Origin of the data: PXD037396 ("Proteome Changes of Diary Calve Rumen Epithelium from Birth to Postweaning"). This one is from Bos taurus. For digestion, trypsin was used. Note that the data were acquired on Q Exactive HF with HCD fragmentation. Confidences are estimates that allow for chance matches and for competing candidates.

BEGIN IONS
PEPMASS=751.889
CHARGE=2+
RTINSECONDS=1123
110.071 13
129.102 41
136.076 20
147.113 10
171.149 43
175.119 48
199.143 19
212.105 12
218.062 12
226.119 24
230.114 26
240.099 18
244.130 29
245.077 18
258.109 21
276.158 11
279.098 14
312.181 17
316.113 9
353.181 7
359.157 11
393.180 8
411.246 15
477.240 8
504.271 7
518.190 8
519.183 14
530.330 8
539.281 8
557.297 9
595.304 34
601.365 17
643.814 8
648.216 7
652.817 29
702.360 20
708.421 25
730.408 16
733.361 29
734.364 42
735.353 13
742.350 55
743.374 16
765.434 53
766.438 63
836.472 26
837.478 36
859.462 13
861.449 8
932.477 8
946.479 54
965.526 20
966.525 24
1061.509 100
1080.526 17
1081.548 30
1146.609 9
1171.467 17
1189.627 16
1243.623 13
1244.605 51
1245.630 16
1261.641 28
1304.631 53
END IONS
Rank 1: VVDKDSEEAEIIR (prob. 99%)
PTMs: none; Elemental formula: C63H107N17O25; Calculated mass: 1501.7624 Da; Share of listed intensity explained: 34%; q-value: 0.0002; Protein's organism: Bos taurus; Observed mass: 1501.763 Da
Assigned peaks: 171.15: a2, 175.12: y1, 199.14: b2, 359.16: internal-DKD, 530.33: y4, 539.28: b5-H2O, 557.30: b5, 595.30: y10^2, 601.37: y5, 643.81: y11-H2O^2, 652.82: y11^2, 702.36: y12^2, 730.41: y6, 743.37: p-NH3^2, 859.46: y7, 946.48: y8, 1061.51: y9, 1304.63: y11